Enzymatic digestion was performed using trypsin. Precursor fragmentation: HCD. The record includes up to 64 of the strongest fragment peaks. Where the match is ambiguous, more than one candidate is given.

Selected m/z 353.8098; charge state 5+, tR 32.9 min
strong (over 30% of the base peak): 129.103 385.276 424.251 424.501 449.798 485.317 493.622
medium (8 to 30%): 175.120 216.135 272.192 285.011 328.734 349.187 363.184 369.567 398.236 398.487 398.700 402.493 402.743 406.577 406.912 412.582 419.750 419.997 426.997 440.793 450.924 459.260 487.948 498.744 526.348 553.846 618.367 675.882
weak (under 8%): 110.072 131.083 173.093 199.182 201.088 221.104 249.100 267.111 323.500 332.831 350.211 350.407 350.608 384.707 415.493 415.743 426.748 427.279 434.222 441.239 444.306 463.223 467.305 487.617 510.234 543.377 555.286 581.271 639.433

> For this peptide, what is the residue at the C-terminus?
R, arginine.

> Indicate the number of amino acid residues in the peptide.
Peptide length = 15 residues.

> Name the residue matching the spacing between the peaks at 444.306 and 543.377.
The interval measures 99.071 and matches valine (V), residue mass 99.068.

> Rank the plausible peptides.
ASKKDEHAELIVLRR
ID confidence: 99%

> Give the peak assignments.
y8++ = 485.32 | y6++ = 385.28 | y12+++ = 493.62 | y7++ = 449.80 | y5++ = 328.73 | y4++ = 272.19 | b7++ = 398.70 | y1 = 175.12 | y11++ = 675.88 | y9+++ = 369.57 | y10+++ = 412.58 | b9++ = 498.74 | y7-H2O++ = 440.79 | y4-NH3 = 526.35 | internal SKKD = 459.26 | y10++ = 618.37 | y9++ = 553.85 | internal SK = 216.14 | y11+++ = 450.92 | y3-NH3 = 427.28 | internal KDEH = 510.23 | b10++ = 555.29 | H immonium = 110.07 | b8++ = 434.22 | prec-NH3^5 = 350.41 | y4 = 543.38 | internal AE = 201.09 | internal AE-CO = 173.09 | internal EH-H2O = 249.10 | prec-NH3^5 13C = 350.61 | internal EH = 267.11 | a2 = 131.08 | prec-H2O^5 = 350.21 | b9+++ = 332.83 | y5-NH3 = 639.43 | y3 = 444.31

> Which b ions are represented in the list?
b7, b8, b9 and b10.

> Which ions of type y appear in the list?
y1, y3, y4, y5, y6, y7, y8, y9, y10, y11 and y12.

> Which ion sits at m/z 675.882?
The signal at m/z 675.882 is annotated y11++: the last 11 residues (DEHAELIVLRR), charge 2+.

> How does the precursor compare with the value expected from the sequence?
Calc. m/z 353.8074, error +6.8 ppm.